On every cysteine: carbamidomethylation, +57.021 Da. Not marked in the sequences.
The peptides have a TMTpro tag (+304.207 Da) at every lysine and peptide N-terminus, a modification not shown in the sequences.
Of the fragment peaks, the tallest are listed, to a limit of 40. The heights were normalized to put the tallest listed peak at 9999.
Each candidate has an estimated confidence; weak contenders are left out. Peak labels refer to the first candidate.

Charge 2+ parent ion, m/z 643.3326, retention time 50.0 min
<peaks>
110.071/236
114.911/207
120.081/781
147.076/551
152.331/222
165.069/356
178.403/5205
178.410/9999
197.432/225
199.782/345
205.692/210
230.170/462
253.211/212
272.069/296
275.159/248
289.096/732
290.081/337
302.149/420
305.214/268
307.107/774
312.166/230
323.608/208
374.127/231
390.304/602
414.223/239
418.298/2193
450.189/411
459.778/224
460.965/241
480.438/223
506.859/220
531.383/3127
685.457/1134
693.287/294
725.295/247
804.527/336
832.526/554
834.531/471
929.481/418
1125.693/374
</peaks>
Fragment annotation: 147.076 = y1, 307.107 = y2, 418.298 = b1, 531.383 = b2, 685.457 = b4, 832.526 = b5, 289.096 = y2-H2O, 290.081 = y2-NH3, 390.304 = a1, 804.527 = a5, 302.149 = internal PGF, 120.081 = Imm-F, 305.214 = whole tag
Best hit: IIPGFM(ox)CQ (99%)
Calculated monoisotopic mass: 1284.6531 Da | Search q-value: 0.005 | Cleavage: one end was not made by the enzyme

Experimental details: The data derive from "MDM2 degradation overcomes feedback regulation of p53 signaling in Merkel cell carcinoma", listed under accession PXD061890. Organism of origin: Homo sapiens. Digestion enzyme: trypsin. Run on Orbitrap Fusion Lumos, fragmented with HCD.